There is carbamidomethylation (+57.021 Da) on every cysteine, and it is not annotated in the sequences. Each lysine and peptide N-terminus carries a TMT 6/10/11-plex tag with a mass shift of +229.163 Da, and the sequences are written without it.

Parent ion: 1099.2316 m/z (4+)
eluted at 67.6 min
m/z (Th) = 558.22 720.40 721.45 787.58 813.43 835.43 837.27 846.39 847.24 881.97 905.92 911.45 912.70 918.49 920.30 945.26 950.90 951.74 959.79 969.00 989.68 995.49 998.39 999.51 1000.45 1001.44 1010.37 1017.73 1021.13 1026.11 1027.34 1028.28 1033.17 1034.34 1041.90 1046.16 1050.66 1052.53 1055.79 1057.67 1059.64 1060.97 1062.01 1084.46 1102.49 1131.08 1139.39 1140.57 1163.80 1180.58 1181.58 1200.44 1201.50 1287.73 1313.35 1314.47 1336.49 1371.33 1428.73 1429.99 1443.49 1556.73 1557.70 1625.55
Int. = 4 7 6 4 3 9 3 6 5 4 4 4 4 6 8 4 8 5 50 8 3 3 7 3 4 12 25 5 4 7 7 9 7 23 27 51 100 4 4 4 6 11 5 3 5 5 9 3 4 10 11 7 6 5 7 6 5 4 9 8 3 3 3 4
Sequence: QISYNYSDLDQS[+79.9663]NVT[+79.9663]EETPEGEEHHPVADTENK (toss-up); alternatively QISYNYSDLDQS[+79.9663]NVTEET[+79.9663]PEGEEHHPVADTENK (long shot)
The fragments leave the site open.
Protein match: SERPINE1 mRNA-binding protein 1 (SERBP1, Q8NC51); Taxon: Homo sapiens; Precursor neutral mass: 4392.897 Da
Peak assignments (first sequence): 558.22 b3 | 720.40 y4 | 835.43 y5 or b5 | 959.79 y15^2+ | 998.39 b6 | 999.51 b6 M+1 | 1001.44 y16-17^2+ or y16-18^2+ | 1010.37 y16^2+ or b15-98^2+ | 1050.66 b15-18^2+ | 1102.49 y8 | 1139.39 y18^2+ or b17-98^2+ | 1180.58 y19-98^2+ | 1200.44 b8 | 1201.50 b8 M+1 | 1428.73 b10 | 1556.73 b11 | 1557.70 b11 M+1

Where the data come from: This sample is of Homo sapiens origin. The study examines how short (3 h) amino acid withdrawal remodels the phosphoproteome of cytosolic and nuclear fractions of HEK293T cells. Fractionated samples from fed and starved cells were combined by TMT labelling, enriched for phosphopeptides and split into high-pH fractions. Sample details: strain: HEK293T; material: cells; extract: phosphopeptide enrichment (Fe-NTA); fraction: 3. For digestion, trypsin was used. The measurements used Orbitrap Fusion Lumos as the mass spectrometer and CID for fragmentation. The fragment scans are low resolution (about ±0.5 m/z).